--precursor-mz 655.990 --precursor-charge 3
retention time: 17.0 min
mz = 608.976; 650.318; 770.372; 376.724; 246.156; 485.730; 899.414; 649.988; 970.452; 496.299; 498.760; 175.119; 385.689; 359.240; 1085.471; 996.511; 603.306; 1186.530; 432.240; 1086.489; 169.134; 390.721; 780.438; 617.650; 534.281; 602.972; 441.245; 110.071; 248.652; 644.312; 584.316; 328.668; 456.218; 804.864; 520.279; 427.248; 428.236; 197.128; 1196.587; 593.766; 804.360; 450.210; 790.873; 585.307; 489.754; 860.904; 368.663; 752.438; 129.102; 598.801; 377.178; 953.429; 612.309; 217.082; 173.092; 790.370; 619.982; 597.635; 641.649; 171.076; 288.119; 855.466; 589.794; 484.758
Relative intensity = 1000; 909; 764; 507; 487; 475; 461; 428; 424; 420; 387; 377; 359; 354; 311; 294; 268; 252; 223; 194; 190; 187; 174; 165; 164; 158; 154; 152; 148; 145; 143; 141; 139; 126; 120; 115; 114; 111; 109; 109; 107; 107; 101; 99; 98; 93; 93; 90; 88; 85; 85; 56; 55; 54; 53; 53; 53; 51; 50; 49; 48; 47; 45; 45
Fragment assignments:
* 175.119 = y1
* 246.156 = y2
* 359.240 = y3
* 496.299 = y4
* 248.652 = y4++
* 328.668 = y5++
* 770.372 = y6
* 385.689 = y6++
* 899.414 = y7
* 450.210 = y7++
* 970.452 = y8
* 485.730 = y8++
* 1085.471 = y9
* 1186.530 = y10
* 593.766 = y10++
* 608.976 = y16+++
* 456.218 = b4
* 584.316 = b5
* 780.438 = b7
* 390.721 = b7++
* 441.245 = b8++
* 996.511 = b9
* 498.760 = b9++
* 534.281 = b10++
* 1196.587 = b11
* 598.801 = b11++
* 804.360 = b14++
* 860.904 = b15++
* 377.178 = y6-NH3++
* 953.429 = y8-NH3
* 432.240 = b8-H2O++
* 489.754 = b9-H2O++
* 589.794 = b11-H2O++
* 171.076 = a2
* 752.438 = a7
* 649.988 = parent-H2O+++
* 650.318 = parent-NH3+++
* 169.134 = internal-PV-CO
* 197.128 = internal-PV
* 217.082 = internal-TD
* 288.119 = internal-TDA
* 110.071 = H immonium
* 804.864 = b14++ isotope
Assignment: (+26.02)-DGTRKPVTDAENC(+57.02)HLAR
Chance of being right: 85%
Calculated monoisotopic mass: 1964.9487 Da | Backbone bonds with an ion: 13 of 16 | Organism: Bos taurus | Residues the ladder does not order: G2-R4, P6-V7

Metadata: Sampled organism(s): Homo sapiens. The study asks which proteins glioblastoma cells secrete under hypoxia in a PERK-dependent way. Conditioned serum-free media from LN308 cells were collected after 72 h under hypoxia or normoxia, with or without the PERK inhibitor GSK2606414, and analysed by label-free shotgun proteomics. Conditions of this sample: strain: LN308 glioblastoma cell line; material: conditioned medium (secretome); medium: serum-free DMEM; extract: ethanol-precipitated proteins, tryptic digest. Cleaved with trypsin. Spectra from Q Exactive, fragmentation method HCD.